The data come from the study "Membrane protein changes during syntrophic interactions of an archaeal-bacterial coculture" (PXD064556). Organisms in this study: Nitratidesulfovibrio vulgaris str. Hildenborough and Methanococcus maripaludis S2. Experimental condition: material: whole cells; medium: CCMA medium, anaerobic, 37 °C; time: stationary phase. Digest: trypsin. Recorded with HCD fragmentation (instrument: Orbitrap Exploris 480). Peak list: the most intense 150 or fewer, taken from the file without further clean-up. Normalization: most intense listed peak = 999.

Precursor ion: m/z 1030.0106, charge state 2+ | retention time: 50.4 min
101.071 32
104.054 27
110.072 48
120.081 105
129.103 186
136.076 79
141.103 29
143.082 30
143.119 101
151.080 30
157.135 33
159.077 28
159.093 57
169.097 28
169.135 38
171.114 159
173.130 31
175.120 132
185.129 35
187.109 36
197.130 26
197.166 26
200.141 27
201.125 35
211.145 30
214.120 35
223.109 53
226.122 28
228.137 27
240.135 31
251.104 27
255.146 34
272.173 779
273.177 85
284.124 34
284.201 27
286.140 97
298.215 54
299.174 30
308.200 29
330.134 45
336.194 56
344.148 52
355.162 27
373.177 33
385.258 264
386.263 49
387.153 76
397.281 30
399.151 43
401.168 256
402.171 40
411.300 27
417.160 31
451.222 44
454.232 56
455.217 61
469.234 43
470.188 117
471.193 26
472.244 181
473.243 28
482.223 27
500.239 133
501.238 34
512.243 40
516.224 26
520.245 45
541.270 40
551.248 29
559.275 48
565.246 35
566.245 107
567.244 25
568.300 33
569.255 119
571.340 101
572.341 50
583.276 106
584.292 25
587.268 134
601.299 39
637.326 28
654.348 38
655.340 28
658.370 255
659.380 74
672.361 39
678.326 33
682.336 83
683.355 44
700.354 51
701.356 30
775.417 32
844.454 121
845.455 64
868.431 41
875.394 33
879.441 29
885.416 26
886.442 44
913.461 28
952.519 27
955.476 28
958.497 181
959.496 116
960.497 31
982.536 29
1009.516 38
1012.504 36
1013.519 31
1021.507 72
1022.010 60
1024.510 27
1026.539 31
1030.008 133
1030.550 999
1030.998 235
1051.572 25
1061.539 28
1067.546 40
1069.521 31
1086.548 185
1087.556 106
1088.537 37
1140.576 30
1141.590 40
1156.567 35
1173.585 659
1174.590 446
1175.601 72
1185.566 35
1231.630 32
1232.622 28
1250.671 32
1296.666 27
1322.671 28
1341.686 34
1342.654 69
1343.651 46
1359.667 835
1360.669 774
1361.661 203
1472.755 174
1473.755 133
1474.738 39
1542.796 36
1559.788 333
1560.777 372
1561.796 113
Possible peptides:
1. GLDDVSIWSQNWSWIPR [99%]
Monoisotopic mass: 2057.9959 Da
Matched intensity: 63%
Bond coverage: 15 of 16
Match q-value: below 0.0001
Protein match: Menaquinone reductase, molybdopterin-binding-like subunit (qrcB, Q72E84)
Position in protein: 28-44
Fragment assignments: 101.071 (immonium Q), 143.119 (a2), 159.093 (immonium W), 169.097 (internal-VS-H2O), 171.114 (b2), 173.130 (internal-SI-CO), 175.120 (y1), 187.109 (internal-VS), 201.125 (internal-SI), 211.145 (internal-IP), 255.146 (y2-NH3), 272.173 (y2), 273.177 (y2 13C), 286.140 (b3), 330.134 (internal-DDV), 344.148 (internal-LDD), 385.258 (y3), 386.263 (y3 13C), 401.168 (b4), 402.171 (b4 13C), 472.244 (a5), 473.243 (a5 13C), 482.223 (b5-H2O), 500.239 (b5), 501.238 (b5 13C), 516.224 (internal-WSQN), 559.275 (a6), 569.255 (b6-H2O), 571.340 (y4), 572.341 (y4 13C), 587.268 (b6), 658.370 (y5), 672.361 (a7), 682.336 (b7-H2O), 700.354 (b7), 701.356 (b7 13C), 844.454 (y6), 845.455 (y6 13C), 868.431 (b8-H2O), 886.442 (b8), 958.497 (y7), 959.496 (y7 13C), 960.497 (y7 13C2), 1021.507 (p-NH3++), 1022.010 (p-NH3++ 13C), 1030.008 (p++), 1069.521 (y8-NH3), 1086.548 (y8), 1087.556 (y8 13C), 1156.567 (y9-NH3), 1173.585 (y9), 1174.590 (y9 13C), 1175.601 (y9 13C2), 1342.654 (y10-NH3), 1343.651 (y10-NH3 13C), 1359.667 (y10), 1360.669 (y10 13C), 1361.661 (y10 13C2), 1472.755 (y11), 1473.755 (y11 13C), 1559.788 (y12)